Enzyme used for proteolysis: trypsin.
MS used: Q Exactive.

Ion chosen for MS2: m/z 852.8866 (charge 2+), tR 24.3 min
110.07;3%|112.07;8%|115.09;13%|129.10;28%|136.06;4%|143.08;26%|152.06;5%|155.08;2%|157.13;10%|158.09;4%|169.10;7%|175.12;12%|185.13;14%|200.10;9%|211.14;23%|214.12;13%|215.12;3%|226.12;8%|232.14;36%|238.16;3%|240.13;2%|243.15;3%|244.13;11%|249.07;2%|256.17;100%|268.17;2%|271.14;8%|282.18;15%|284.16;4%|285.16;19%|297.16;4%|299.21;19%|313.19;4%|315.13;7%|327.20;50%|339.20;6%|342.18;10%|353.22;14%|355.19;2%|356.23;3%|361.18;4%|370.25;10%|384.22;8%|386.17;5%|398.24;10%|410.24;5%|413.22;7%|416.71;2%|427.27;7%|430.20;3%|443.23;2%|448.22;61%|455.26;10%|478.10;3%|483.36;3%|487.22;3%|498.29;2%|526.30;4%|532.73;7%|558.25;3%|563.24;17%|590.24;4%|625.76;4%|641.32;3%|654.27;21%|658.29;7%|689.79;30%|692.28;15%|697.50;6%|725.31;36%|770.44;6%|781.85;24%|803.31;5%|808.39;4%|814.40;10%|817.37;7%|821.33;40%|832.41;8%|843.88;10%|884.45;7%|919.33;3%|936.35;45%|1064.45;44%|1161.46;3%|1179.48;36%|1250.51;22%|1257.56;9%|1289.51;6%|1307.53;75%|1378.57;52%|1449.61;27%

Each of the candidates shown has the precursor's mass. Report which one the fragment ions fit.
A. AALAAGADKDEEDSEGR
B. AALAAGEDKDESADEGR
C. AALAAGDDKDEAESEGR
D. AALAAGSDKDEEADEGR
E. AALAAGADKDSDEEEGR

(A)

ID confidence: 0.99
Assignments:
115.09,a2
143.08,b2
175.12,y1
185.13,internal-AL
200.10,internal-AAG
215.12,y2-NH3
232.14,y2
238.16,b3-H2O
244.13,internal-DK
256.17,b3
271.14,internal-AAGA
299.21,a4
313.19,internal-LAAG
315.13,internal-AGAD
327.20,b4
361.18,y3
370.25,a5
398.24,b5
427.27,a6
430.20,y4-H2O
448.22,y4
455.26,b6
526.30,b7
532.73,y9(2+)
563.24,y5
590.24,y10(2+)
625.76,y11(2+)
641.32,b8
654.27,y12(2+)
689.79,y13(2+)
692.28,y6
725.31,y14(2+)
781.85,y15(2+)
803.31,y7-H2O
817.37,y16(2+)
821.33,y7
843.88,p-H2O(2+)
884.45,b10
919.33,y8-NH3
936.35,y8
1064.45,y9
1161.46,y10-H2O
1179.48,y10
1250.51,y11
1257.56,b13
1289.51,y12-H2O
1307.53,y12
1378.57,y13
1449.61,y14